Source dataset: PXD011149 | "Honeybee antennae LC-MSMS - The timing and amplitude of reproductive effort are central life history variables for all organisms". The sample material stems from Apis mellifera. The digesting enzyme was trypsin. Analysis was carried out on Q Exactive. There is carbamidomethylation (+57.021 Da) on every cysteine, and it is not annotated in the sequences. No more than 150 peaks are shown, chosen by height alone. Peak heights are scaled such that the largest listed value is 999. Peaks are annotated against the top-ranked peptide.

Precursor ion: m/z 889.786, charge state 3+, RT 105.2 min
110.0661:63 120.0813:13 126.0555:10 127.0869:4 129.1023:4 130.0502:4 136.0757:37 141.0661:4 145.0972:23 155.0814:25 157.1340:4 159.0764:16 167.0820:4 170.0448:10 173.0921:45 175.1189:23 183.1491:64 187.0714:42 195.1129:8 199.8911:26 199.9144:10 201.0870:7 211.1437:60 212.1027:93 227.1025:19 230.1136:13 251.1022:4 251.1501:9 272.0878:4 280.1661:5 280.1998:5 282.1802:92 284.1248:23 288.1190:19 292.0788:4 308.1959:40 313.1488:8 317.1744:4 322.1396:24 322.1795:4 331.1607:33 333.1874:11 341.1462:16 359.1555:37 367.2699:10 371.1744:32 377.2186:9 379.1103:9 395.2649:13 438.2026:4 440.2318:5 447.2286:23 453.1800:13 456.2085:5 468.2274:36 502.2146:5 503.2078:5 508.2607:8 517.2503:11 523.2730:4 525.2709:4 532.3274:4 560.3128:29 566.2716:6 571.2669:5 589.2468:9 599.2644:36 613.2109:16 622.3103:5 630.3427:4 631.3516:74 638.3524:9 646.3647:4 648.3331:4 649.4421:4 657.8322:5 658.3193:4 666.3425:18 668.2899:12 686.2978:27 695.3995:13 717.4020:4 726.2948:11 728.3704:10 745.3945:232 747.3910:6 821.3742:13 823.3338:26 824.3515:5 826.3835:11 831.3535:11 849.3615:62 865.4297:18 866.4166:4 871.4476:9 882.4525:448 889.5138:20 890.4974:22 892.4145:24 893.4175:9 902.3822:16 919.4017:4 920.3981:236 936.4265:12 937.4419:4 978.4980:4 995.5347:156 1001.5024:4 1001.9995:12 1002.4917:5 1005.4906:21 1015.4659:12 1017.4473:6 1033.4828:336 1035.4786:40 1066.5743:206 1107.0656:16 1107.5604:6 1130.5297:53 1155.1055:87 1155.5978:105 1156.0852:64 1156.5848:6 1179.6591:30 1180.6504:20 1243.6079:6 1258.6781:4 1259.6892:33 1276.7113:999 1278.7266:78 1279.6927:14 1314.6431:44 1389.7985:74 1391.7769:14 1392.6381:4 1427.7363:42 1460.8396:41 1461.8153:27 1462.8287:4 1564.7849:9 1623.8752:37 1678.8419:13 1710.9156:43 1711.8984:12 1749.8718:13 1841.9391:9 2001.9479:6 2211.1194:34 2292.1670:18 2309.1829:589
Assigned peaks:
175.1189 y1 +R
333.1874 y3 +SA
447.2286 y4 +N
560.3128 y5 +L
631.3516 y6 +A
745.3945 y7 +N
882.4525 y8 +H
995.5347 y9 +I
1066.5743 y10 +A
1179.6591 y11 +I
1276.7113 y12 +P
1389.7985 y13 +I
695.3995 y13^2
1460.8396 y14 +A
1710.9156 y16 +SY
1001.5024 y18^2 +CM
2309.1829 y21 +PPL
1155.1055 y21^2
173.0921 b2 +AT
230.1136 b3 +G
359.1555 b4 +E
456.2085 b5 +P
666.3425 b7 +PL
826.3835 b8 +C
728.3704 y7-NH3
865.4297 y8-NH3
525.2709 y10-NH3^2
1259.6892 y12-NH3
630.3427 y12-NH3^2
2292.1670 y21-NH3
155.0814 b2-H2O
212.1027 b3-H2O
341.1462 b4-H2O
438.2026 b5-H2O
648.3331 b7-H2O
145.0972 a2
331.1607 a4
638.3524 a7
141.0661 internal TG-H2O
159.0764 internal TG
183.1491 internal PL-CO
187.0714 internal GE
195.1129 internal PP
211.1437 internal PL
227.1025 internal EP
251.1022 internal SY
251.1501 internal IH
282.1802 internal AIP
284.1248 internal GEP
288.1190 internal TGE
292.0788 internal CM
308.1959 internal PPL
322.1396 internal SYA
371.1744 internal PLC
379.1103 internal CMS
395.2649 internal AIPI
453.1800 internal MSYA
468.2274 internal PPLC
502.2146 internal PLCM
532.3274 internal PIAIH
589.2468 internal PLCMS
599.2644 internal PPLCM
646.3647 internal PIAIHN
686.2978 internal PPLCMS
136.0757 imm Y
1155.5978 y21^2 M+1
Peptide: ATGEPPLCMSYAIPIAIHNALNSAR
Conf.: 0.99
Elemental formula: C116H187N33O35S2
Theoretical neutral mass: 2666.3309 Da
Matched intensity: 71%
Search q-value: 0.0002
Protein match: Indole-3-acetaldehyde oxidase (LOC724933, A0A7M7IGD2)
Observed mass: 2666.336 Da
Order taken from the database: A1-T2, P6-L7, S10-Y11, S23-A24